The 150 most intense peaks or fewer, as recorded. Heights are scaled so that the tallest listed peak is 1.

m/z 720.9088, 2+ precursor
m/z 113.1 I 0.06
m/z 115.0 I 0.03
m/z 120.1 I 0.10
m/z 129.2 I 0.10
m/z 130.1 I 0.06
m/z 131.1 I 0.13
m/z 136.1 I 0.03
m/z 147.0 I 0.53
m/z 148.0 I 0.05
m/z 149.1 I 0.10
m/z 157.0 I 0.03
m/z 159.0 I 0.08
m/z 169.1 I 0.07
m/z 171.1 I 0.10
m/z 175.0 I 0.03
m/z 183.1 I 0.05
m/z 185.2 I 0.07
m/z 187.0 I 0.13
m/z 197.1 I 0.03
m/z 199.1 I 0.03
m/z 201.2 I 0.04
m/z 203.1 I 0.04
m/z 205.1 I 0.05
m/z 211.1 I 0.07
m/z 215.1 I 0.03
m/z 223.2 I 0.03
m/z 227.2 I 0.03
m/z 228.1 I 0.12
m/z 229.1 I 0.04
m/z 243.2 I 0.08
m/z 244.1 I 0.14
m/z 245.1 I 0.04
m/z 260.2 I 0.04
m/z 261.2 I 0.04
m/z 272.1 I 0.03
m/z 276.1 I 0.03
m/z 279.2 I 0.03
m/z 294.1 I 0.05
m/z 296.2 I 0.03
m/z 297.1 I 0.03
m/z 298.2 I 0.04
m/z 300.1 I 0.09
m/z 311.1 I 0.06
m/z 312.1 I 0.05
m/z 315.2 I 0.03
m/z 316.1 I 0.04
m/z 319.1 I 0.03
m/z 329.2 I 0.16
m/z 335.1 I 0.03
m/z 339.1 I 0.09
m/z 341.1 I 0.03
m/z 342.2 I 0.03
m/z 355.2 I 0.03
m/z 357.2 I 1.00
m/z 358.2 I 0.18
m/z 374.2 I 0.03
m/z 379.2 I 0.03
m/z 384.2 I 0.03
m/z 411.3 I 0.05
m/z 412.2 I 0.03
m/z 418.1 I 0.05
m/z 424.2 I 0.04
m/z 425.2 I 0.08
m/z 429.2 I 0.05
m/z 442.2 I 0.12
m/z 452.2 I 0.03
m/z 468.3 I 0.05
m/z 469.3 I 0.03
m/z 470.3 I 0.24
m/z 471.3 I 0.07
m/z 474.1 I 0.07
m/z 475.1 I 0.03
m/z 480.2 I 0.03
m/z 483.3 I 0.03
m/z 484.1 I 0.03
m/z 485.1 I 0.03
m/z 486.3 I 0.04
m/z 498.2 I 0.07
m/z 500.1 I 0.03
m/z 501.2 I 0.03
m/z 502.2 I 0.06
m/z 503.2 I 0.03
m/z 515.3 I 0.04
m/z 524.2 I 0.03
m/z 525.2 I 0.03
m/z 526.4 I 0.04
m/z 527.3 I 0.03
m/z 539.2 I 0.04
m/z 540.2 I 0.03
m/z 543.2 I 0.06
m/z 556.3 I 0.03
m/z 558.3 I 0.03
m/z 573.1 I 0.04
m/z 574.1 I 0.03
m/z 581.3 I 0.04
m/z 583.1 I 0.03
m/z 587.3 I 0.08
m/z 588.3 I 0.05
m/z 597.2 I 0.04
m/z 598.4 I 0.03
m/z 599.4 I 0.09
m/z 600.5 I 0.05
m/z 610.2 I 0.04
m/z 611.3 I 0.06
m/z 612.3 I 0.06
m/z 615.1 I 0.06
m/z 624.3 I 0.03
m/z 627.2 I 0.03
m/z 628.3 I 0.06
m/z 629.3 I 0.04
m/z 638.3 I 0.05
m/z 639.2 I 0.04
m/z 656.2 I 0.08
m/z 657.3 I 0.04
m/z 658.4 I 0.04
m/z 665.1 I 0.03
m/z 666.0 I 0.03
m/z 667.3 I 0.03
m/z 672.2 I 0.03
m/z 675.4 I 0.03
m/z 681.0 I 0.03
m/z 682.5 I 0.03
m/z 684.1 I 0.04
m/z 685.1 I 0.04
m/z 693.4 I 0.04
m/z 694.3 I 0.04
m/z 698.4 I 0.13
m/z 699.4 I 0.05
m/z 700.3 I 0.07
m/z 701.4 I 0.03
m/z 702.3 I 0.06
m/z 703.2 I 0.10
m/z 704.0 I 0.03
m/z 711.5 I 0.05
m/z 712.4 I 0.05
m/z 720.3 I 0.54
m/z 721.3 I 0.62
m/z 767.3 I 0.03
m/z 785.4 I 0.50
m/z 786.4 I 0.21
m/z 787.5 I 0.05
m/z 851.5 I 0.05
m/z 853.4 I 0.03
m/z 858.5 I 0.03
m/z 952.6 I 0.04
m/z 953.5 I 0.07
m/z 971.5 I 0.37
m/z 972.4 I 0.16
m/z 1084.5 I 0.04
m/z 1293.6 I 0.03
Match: LGGELWSVEIPLK
Estimated probability: 0.99
PTMs: none
Formula: C68H109N15O19
Cleavages seen: 9 of 12
Species: Mus musculus
Observed mass: 1439.803 Da
Interpreted peaks:
y1 147.0
y2 260.2
y3 357.2
y5 599.4
y6 698.4
y7 785.4
y8 971.5
b2 171.1
b3 228.1
b6 656.2
y1-H2O 129.2
y2-NH3 243.2
y5-H2O 581.3
b4-H2O 339.1
b6-H2O 638.3
a4 329.2
a5 442.2
b5 or y4 470.3
immonium W 159.0
y3 M+1 358.2
b6 M+1 657.3
y6 M+1 699.4
y7 M+1 786.4
y8 M+1 972.4

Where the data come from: The sample derives from Mus musculus. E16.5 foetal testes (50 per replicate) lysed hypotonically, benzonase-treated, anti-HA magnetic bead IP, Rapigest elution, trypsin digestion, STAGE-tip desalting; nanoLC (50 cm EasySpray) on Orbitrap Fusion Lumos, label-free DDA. Sample details: material: foetal testis; time: embryonic day 16.5; genotype: Spocd1 HA-tagged (Spocd1HA/+); treatment: benzonase; extract: anti-HA immunoprecipitation. The proteins had been digested by trypsin. How were the spectra acquired? On Orbitrap Fusion Lumos, using HCD. Fragment m/z values are accurate only to about 0.5.